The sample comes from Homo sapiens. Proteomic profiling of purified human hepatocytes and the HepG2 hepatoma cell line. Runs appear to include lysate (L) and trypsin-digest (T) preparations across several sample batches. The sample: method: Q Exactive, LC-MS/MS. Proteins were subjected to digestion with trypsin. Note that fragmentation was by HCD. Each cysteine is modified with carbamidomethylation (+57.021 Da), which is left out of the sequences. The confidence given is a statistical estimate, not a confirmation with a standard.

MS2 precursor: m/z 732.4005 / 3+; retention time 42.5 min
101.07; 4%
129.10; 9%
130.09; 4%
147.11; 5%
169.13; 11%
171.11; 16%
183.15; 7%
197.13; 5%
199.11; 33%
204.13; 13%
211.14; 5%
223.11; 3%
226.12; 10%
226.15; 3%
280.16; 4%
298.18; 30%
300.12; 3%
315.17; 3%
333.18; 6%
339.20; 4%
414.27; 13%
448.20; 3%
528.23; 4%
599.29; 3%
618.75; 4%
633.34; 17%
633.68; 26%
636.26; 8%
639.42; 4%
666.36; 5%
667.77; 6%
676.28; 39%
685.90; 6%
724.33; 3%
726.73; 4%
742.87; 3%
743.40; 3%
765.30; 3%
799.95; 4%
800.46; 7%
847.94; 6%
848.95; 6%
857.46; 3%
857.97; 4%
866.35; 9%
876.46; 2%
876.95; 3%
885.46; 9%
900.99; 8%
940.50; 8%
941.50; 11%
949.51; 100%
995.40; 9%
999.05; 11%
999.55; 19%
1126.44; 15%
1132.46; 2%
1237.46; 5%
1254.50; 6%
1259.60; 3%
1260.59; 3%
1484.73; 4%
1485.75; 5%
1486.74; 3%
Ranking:
* TPVPSDIDISRSCKPKPIGK (confident, 99%)
PTMs: only the fixed ones; Formula: C95H163N27O30S; Theoretical neutral mass: 2194.1780 Da; Error: +0.8 ppm; Bonds covered: 10 of 19; Species: Homo sapiens; Observed mass: 2194.180 Da; Residues whose order the peaks leave open: T1-P2, I7-D8, I9-K14, P15-K16, P17-I18
Marked peaks: 129.10 y1-H2O+; 130.09 y1-NH3+; 147.11 y1+; 169.13 PV-CO internal; 171.11 a2+; 197.13 PV internal; 199.11 b2+; 204.13 y2+; 226.15 KP internal; 280.16 b3-H2O+; 298.18 b3+; 300.12 PSD internal; 414.27 y4+; 528.23 PSDID internal; 633.34 y17+++; 633.68 y17+++ 13C; 639.42 y6+; 685.90 y12++; 726.73 p-NH3+++; 799.95 y14++; 800.46 y14++ 13C; 848.95 y15-NH3++; 857.46 y15++; 857.97 y15++ 13C; 900.99 y16++; 940.50 y17-H2O++; 949.51 y17++; 999.05 y18++; 999.55 y18++ 13C
Probable second peptide in the scan: LPQMETEGMDEGK (2+), giving 211.14 b2+; 333.18 y3+; 339.20 b3+; 448.20 y4+; 599.29 b5+; 636.26 y6+; 866.35 y8+; 995.40 y9+; 1126.44 y10+; 1132.46 b10+; 1254.50 y11+